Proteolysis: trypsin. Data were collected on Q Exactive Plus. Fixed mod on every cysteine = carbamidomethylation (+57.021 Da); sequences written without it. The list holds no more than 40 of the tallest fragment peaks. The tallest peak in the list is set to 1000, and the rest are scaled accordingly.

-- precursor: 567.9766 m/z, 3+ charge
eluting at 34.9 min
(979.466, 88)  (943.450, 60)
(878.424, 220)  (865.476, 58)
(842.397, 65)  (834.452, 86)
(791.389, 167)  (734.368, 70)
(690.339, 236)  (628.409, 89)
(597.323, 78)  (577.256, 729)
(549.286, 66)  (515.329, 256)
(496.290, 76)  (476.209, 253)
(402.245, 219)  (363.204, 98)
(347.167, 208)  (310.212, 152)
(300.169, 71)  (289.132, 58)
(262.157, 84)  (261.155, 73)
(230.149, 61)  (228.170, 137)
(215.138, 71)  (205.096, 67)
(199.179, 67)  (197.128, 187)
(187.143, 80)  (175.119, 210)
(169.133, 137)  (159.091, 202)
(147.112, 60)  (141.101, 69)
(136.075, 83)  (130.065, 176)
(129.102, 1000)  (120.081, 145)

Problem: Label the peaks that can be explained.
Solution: {"y1 +R": 175.119, "y3 +GD": 347.167, "y4 +E": 476.209, "y5 +T": 577.256, "y5 2+": 289.132, "y6 +L": 690.339, "y7 +T": 791.389, "y8 +S": 878.424, "y9 +T": 979.466, "b2 +VK": 228.170, "PVL internal": 310.212, "PVLW internal": 496.290, "immonium W": 159.091}

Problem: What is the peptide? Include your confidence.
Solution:
1. VKPVLWTSTLTEGDR [confident]